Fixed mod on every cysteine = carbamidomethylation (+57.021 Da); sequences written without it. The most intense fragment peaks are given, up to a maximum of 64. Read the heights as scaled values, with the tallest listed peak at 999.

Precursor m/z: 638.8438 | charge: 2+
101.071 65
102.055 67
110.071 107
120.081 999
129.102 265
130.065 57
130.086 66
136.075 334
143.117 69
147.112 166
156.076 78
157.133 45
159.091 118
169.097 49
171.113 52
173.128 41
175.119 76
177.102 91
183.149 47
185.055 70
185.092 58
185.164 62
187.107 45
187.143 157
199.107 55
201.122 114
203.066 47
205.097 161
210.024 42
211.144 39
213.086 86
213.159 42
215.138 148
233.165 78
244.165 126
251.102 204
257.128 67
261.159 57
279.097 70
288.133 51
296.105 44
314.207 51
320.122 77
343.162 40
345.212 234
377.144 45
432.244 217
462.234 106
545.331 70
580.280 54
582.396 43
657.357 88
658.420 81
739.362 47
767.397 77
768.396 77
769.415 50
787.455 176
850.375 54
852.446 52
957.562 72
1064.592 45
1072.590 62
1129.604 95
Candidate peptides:
- FGDGLELLSPTK (0.99)
Elemental formula: C58H93N13O19; Theoretical neutral mass: 1275.6711 Da; Precursor error: +1.5 ppm; Share of listed intensity explained: 52%; Bonds covered: 10 of 11; Residues the ladder does not order: P10-T11
Fragment ions: {"Imm-E": 102.055, "Imm-F": 120.081, "y1-H2O": 129.102, "y1-NH3": 130.086, "int(GL-CO)": 143.117, "y1": 147.112, "int(GL)": 171.113, "int(LS-CO)": 173.128, "a2": 177.102, "int(SP)": 185.092, "int(PT)": 199.107, "int(LS)": 201.122, "b2": 205.097, "int(LLS)": 314.207, "b3": 320.122, "int(GDGL)": 343.162, "y3": 345.212, "b4": 377.144, "y4": 432.244, "y5": 545.331, "y6": 658.420, "y7": 787.455, "y9": 957.562, "y10": 1072.590, "y11": 1129.604}

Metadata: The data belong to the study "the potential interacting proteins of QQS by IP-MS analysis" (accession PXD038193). The sample was taken from Arabidopsis thaliana. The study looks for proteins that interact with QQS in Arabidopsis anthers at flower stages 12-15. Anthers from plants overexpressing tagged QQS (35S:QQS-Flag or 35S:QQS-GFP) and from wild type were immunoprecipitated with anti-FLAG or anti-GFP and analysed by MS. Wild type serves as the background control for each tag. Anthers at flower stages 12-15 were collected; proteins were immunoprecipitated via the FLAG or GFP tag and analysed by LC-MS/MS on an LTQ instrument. Sample details: material: anthers; time: flower stage 12-15; genotype: QQS overexpression (35S:QQS-Flag); extract: anti-FLAG immunoprecipitation. Protease: trypsin. Setup: LTQ, HCD.